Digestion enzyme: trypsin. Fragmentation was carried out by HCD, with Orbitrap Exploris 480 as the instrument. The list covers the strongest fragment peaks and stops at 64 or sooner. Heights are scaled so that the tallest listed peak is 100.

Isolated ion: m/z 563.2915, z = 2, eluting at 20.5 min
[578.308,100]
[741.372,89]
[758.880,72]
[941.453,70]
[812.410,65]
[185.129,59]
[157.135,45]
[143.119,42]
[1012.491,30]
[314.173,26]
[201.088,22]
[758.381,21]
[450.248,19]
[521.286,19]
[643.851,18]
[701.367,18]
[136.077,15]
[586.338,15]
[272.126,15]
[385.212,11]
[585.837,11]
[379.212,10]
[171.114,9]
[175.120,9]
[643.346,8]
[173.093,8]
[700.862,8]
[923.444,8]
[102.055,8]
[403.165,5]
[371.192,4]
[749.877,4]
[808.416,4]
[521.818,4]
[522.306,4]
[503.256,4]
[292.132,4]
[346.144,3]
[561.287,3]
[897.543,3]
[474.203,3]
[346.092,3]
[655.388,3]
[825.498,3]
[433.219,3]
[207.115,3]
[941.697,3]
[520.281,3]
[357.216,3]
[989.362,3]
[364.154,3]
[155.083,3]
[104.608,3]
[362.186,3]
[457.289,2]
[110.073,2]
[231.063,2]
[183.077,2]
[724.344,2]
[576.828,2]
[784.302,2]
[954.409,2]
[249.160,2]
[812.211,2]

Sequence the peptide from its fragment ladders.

The 2+ precursor ion, m/z 563.2915, has neutral mass 1124.568 Da.

y-ion ladder, read starting at the C-terminus, from H2O plus a proton (19.018):
y1 175.120: +156.102 = R
y3 379.212: +204.092 = a mass that would fit F + G
y4 450.248: +71.036 = A
y5 521.286: +71.038 = A
y6 578.308: +57.022 = G
y7 741.372: +163.064 = Y
y8 812.410: +71.038 = A
y9 941.453: +129.043 = E
y10 1012.491: +71.038 = A
MH+ exceeds the last y ion by 113.08, corresponding to L/I

b series | from N-terminus | start H+ (1.007):
b2 185.129: +184.122 = a mass that would fit A + L/I
b3 314.173: +129.044 = E
b4 385.212: +71.039 = A

Result: LAEAYGAA[204.092]R, incomplete where a mass is shown. Each L may be isoleucine.

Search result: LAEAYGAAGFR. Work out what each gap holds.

Gap 204.092 -> GF (204.090)
Calculated mass 1124.561 Da; observed 1124.568 Da.

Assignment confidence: very high, 99%
Explained peaks: 175.12 (y1), 379.21 (y3), 450.25 (y4), 521.29 (y5), 578.31 (y6), 741.37 (y7), 371.19 (y7++), 812.41 (y8), 941.45 (y9), 1012.49 (y10), 185.13 (b2), 314.17 (b3), 385.21 (b4), 362.19 (y3-NH3), 433.22 (y4-NH3), 561.29 (y6-NH3), 724.34 (y7-NH3), 923.44 (y9-H2O), 157.14 (a2), 357.22 (a4), 173.09 (int(AE-CO)), 183.08 (int(AE-H2O)), 201.09 (int(AE)), 272.13 (int(AEA)), 292.13 (int(AYG)), 346.14 (int(EAY-H2O)), 364.15 (int(EAY)), 102.06 (imm(E)), 136.08 (imm(Y))